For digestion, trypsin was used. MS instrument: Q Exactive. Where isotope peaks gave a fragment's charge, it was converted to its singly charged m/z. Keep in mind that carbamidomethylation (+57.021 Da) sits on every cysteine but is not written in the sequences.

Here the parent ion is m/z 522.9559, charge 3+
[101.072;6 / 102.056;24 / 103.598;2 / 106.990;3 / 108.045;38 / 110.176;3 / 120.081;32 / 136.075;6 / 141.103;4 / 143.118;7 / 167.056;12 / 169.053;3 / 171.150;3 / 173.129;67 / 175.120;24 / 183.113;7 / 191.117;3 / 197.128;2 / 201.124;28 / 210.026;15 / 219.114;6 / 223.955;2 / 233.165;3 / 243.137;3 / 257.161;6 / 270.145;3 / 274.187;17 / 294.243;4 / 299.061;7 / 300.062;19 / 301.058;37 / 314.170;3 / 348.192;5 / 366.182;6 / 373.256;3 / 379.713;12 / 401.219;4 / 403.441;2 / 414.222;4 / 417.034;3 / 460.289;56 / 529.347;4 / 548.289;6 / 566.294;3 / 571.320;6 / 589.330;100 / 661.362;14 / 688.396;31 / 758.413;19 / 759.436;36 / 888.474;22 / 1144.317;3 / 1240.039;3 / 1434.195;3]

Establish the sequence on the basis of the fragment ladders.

For the precursor at m/z 522.9559 in charge state 3+, the neutral mass is 1565.846 Da.

In the y series, reading runs from the C-terminus and begins at water plus a proton (19.018):
y1 175.120: +156.102 = R
y2 274.187: +99.067 = V
y3 373.256: +99.069 = V
y4 460.289: +87.033 = S
y5 589.330: +129.041 = E
y6 688.396: +99.066 = V
y7 759.436: +71.040 = A
y8 888.474: +129.038 = E
Gap from the last y ion to MH+: 678.38 = a gap, not read here

From the N-terminus, the b series, with one proton (1.007) as its origin:
b2 201.124: +200.117 = possibly L/I + S, or T + V (order not shown)
b3 348.192: +147.068 = F
b5 566.294: +218.102 = possibly A + F (order not shown)

Joining the ladders at b 566.294 and y 888.474: 113.09 = L/I

From these steps alone: [200.117]F[218.102]LEAVESVVR. Read L as L or I.

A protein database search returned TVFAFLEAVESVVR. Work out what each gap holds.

- TV: calculated 200.116, observed 200.117
- AF: calculated 218.106, observed 218.102
Its calculated mass is 1565.845 Da, and the precursor gives 1565.846.

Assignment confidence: 99%
Fragment matches: imm(E) = 102.056, imm(F) = 120.081, a2 = 173.129, y1 = 175.120, b2-H2O = 183.113, internal-FA-CO = 191.117, b2 = 201.124, internal-FA = 219.114, y2-NH3 = 257.161, y2 = 274.187, internal-LEA = 314.170, b3 = 348.192, internal-FAF = 366.182, y3 = 373.256, b4-H2O = 401.219, y4 = 460.289, b5-H2O = 548.289, b5 = 566.294, y5-H2O = 571.320, y5 = 589.330, b6-H2O = 661.362, y6 = 688.396, y7 = 759.436, y8 = 888.474